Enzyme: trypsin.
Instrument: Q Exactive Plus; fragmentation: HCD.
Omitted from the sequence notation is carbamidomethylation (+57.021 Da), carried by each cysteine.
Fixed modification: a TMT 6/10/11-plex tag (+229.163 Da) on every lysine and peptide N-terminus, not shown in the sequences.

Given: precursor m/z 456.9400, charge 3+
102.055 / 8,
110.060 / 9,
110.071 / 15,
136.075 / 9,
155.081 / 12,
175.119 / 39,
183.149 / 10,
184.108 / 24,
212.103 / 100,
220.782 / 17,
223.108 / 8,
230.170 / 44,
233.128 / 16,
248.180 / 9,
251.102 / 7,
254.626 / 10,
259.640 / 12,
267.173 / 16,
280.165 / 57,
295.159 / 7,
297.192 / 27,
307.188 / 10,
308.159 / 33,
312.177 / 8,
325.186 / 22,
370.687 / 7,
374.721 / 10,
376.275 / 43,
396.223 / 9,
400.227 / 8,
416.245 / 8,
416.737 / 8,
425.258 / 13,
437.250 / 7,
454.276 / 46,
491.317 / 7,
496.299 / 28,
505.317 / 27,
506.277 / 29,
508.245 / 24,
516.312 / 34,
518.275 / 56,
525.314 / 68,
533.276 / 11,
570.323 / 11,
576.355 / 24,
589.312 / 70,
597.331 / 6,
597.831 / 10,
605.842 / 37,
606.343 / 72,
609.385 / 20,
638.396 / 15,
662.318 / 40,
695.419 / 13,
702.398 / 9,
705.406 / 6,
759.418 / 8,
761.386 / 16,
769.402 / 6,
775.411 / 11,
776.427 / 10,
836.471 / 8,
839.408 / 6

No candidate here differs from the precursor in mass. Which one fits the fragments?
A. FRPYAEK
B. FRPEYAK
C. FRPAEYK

Answer: A (FRPYAEK). Looking at matched b and y ions, we get 5 for A, 3 for B and 3 for C.

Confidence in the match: probable, 95%
Peak assignments:
imm E 102.055
imm Y 136.075
cleaved tag 230.170
b2++ 267.173
y3-NH3++ 280.165
b3-NH3++ 307.188
y1 376.275
y2 505.317
b2-NH3 516.312
y3 576.355
b4-NH3 776.427
y5 836.471